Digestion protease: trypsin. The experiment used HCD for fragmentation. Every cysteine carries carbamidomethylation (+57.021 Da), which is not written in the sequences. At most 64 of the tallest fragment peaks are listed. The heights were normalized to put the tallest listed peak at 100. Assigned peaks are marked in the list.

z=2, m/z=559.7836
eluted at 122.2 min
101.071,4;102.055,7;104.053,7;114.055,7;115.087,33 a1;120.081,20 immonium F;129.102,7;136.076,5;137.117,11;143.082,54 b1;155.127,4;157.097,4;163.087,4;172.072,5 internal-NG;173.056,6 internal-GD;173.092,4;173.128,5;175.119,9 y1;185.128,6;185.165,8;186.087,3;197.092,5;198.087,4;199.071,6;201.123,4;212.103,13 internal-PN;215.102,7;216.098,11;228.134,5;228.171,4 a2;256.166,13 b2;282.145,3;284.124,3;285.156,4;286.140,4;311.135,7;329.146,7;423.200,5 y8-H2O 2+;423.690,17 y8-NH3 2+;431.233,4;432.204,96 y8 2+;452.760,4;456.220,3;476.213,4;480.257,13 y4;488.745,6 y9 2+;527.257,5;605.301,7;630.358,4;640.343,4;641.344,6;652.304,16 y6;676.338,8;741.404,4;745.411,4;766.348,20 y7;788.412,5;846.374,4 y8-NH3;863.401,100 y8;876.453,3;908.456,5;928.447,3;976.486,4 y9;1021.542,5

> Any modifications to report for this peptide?
Yes, namely carbamylation on the N-terminus.

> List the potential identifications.
[Carbamyl]-VIPNGDGTFR (prob. 0.99)